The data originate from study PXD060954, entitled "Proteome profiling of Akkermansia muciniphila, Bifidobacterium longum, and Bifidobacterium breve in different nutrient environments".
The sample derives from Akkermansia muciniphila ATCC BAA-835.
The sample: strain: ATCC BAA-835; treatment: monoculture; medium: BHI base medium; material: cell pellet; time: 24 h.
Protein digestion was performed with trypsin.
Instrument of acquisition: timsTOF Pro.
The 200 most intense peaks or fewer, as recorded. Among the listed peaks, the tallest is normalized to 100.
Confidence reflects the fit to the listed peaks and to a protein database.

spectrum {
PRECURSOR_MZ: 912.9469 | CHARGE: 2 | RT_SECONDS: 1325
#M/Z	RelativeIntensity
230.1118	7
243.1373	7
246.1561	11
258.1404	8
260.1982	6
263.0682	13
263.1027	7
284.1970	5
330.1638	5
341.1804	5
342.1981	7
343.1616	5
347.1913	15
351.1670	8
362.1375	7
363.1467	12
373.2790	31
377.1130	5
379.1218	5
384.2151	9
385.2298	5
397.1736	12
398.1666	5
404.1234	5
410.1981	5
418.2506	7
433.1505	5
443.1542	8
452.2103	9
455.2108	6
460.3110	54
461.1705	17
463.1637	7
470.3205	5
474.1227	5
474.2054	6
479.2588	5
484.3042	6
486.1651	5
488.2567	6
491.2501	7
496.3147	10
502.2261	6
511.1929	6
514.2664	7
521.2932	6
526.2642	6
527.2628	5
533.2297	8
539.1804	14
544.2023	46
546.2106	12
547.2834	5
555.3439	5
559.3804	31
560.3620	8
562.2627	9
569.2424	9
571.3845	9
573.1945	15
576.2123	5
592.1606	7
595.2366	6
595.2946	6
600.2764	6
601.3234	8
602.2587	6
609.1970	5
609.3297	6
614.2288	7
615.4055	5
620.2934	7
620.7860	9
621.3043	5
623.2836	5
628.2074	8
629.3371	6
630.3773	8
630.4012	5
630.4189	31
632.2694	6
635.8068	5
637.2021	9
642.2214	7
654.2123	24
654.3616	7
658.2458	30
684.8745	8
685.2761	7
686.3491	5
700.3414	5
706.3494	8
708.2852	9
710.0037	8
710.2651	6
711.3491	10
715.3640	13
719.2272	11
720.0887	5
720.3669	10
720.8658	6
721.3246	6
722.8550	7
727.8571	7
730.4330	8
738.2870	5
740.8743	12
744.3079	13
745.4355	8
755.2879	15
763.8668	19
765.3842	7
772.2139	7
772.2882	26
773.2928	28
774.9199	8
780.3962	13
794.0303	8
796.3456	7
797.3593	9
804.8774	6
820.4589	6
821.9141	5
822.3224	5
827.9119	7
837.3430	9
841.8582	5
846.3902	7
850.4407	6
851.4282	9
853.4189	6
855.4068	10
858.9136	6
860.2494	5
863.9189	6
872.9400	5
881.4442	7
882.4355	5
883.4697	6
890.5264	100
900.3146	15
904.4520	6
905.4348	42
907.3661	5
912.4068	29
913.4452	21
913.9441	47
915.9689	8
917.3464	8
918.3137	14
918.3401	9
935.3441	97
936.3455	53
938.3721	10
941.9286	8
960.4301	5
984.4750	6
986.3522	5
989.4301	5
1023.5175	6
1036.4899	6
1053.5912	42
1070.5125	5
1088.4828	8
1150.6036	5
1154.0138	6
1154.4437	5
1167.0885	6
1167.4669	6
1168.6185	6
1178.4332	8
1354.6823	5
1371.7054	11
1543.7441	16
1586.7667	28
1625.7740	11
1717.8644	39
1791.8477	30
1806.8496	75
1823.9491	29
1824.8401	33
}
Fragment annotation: 260.1982 = y2+ | 373.2790 = y3+ | 460.3110 = y4+ | 559.3804 = y5+ | 630.4189 = y6+ | 890.5264 = y8+ | 1053.5912 = y9+ | 1543.7441 = y13+ | 821.9141 = y14++ | 397.1736 = b4+ | 544.2023 = b5+ | 658.2458 = b6+ | 772.2882 = b7+ | 935.3441 = b8+ | 1150.6036 = y10-NH3+ | 706.3494 = y12-NH3++ | 763.8668 = y13-NH3++ | 1625.7740 = y14-NH3+ | 917.3464 = b8-H2O+ | 918.3401 = b8-NH3+ | 1178.4332 = b10-NH3+ | 362.1375 = internal-VDM[+15.9949] | 377.1130 = internal-DM[+15.9949]N | 936.3455 = b8+ iso1
Peptide matches:
  [-17.0265]-QAVDM[+15.9949]NNYPYAVSLLK | confident, 99%
Intensity explained: 31%
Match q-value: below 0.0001
Protein match: Tetratricopeptide repeat protein (Amuc_1443, B2UKZ2)
Position in protein: 23-38
Observed mass: 1823.879 Da
Stretches of unproven order: Q1-A2, P9-Y10, L15-K16